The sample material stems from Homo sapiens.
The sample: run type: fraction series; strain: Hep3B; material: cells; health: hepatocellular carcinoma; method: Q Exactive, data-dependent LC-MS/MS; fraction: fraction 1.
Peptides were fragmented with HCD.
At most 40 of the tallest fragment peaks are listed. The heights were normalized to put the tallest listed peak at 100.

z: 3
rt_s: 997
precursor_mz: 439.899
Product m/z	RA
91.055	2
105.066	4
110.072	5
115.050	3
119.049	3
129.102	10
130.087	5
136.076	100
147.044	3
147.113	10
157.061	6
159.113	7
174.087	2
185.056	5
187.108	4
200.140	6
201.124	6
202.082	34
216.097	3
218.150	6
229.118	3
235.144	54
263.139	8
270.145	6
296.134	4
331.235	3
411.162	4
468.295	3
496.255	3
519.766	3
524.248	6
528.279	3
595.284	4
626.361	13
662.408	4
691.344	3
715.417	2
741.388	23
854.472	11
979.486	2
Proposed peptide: YVSNIDGTHIAK
Confidence: 99%
Modifications: none | Share of listed intensity explained: 85% | Bonds covered: 8 of 11 | Protein match: Glucose-6-phosphate isomerase (GPI, P06744) | Location: 183-194 | Species: Homo sapiens | Residues whose order the peaks leave open: Y1-V2, S3-N4, G7-T8
Peak assignments: 147.113 y1 | 218.150 y2 | 331.235 y3 | 468.295 y4 | 626.361 y6 | 741.388 y7 | 854.472 y8 | 528.279 y10++ | 263.139 b2 | 129.102 y1-H2O | 130.087 y1-NH3 | 200.140 y2-H2O | 201.124 y2-NH3 | 519.766 y10-NH3++ | 235.144 a2 | 159.113 VS-CO internal | 174.087 SN-CO internal | 187.108 VS internal | 202.082 SN internal | 229.118 ID internal | 296.134 GTH internal | 411.162 DGTH internal | 110.072 immonium H | 136.076 immonium Y